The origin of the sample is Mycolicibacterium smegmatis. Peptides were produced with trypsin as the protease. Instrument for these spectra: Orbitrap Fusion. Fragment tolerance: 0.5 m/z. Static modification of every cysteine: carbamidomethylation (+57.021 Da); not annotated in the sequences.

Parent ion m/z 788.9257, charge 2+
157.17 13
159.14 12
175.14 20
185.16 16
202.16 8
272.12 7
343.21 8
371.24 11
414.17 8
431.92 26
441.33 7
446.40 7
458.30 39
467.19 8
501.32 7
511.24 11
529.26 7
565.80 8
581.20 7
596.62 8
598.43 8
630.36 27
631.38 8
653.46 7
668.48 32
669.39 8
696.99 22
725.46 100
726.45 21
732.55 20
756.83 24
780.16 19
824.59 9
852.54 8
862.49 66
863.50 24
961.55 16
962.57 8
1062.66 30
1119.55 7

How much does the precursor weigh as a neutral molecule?
Result 1575.837 Da; calc: (m/z − 1.00728) × 2.

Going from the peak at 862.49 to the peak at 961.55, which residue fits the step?
A difference of 99.06 is observed; it matches valine (V), residue mass 99.07.

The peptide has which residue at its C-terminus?
R = arginine.

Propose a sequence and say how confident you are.
IASNETVHGPLPSVR, probability 0.99

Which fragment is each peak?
{"175.14": "y1", "458.30": "y4", "668.48": "y6", "725.46": "y7", "862.49": "y8", "431.92": "y8++", "961.55": "y9", "1062.66": "y10", "596.62": "y11++", "653.46": "y12++", "696.99": "y13++", "732.55": "y14++", "185.16": "b2", "272.12": "b3", "852.54": "b8", "1119.55": "b11", "343.21": "y3-H2O", "441.33": "y4-NH3", "598.43": "b6-H2O", "446.40": "b9-H2O++", "157.17": "a2 or y1-H2O", "780.16": "precursor-H2O++", "669.39": "y6 isotope", "726.45": "y7 isotope", "863.50": "y8 isotope", "962.57": "y9 isotope"}

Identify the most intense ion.
m/z 725.46 is due to y7, that is, the last 7 residues (GPLPSVR), charge 1+.

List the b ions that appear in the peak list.
b2, b3, b8 and b11.

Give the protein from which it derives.
Aromatic amino acid aminotransferase (pat, A0R5X8), residues 27 to 41.

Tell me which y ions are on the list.
y1, y4, y6, y7, y8, y9, y10, y11, y12, y13 and y14.